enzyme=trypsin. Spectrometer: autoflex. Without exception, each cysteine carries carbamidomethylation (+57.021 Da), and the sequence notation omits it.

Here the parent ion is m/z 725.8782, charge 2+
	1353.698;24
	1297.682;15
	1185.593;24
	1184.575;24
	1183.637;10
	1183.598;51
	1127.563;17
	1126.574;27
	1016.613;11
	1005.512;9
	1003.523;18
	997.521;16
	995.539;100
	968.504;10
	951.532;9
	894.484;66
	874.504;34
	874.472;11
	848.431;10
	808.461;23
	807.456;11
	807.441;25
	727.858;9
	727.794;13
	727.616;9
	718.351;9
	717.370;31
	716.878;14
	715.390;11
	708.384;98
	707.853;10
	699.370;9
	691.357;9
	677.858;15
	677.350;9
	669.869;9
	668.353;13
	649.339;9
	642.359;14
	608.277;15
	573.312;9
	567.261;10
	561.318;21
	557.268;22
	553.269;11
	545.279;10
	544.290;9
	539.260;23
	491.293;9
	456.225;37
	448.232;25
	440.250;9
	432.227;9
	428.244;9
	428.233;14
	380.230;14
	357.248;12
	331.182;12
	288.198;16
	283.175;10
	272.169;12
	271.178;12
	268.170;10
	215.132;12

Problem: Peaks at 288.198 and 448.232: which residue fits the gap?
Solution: With a residue mass of 160.031, cysteine (C) with carbamidomethylation matches the gap of 160.034.

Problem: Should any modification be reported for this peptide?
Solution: No, none to report.

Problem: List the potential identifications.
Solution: PGLGMTSVFICLR
Estimated confidence: confident, 99%
Lower-ranked matches: n/a

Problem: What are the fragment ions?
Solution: b3 (268.170), y2-NH3 (271.178), y2 (288.198), a5 (428.233), y3 (448.232), b5 (456.225), b6-H2O (539.260), y4-NH3 (544.290), b6 (557.268), y4 (561.318), y12-H2O++ (668.353), y12++ (677.350), y5-NH3 (691.357), y5 (708.384), parent-H2O++ (716.878), parent-NH3++ (717.370), y6 (807.456), y7 (894.484), y8 (995.539), b10 (1003.523), y9 (1126.574), y10 (1183.598), y12 (1353.698)